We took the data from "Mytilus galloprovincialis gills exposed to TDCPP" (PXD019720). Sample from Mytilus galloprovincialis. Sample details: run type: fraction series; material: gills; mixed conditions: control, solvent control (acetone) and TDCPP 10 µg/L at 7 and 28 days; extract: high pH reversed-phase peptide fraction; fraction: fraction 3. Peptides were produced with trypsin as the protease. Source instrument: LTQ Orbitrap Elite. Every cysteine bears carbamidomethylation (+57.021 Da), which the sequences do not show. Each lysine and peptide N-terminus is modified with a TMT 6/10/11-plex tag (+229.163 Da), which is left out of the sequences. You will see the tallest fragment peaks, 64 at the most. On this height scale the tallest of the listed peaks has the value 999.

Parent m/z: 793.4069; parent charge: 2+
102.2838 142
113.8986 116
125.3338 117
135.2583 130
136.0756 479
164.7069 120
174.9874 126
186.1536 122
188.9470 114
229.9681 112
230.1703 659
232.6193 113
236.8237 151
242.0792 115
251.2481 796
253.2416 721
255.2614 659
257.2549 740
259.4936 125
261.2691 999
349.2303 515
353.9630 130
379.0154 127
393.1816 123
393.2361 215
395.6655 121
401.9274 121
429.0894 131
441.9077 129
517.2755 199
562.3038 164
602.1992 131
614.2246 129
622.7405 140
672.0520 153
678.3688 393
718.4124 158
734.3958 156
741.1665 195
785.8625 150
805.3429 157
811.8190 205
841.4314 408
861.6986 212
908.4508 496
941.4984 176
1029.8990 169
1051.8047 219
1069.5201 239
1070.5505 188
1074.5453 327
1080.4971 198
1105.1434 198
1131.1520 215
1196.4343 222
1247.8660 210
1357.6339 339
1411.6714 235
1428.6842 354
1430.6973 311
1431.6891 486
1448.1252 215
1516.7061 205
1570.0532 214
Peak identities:
mz,ion
517.2755,y4
908.4508,y7 +YVE
1080.4971,y9 +GD
393.2361,b1 +Y
678.3688,b4 +LGD
841.4314,b5 +Y
136.0756,immonium Y
230.1703,whole tag
First choice: YLGDYVENLDR, probability 0.99
Calculated monoisotopic mass: 1584.7987 Da
Intensity explained: 19%
Bonds covered: 5 of 10
Neutral mass: 1584.799 Da
Order not fixed by the main ion series: G3-D4, V6-E7, N8-R11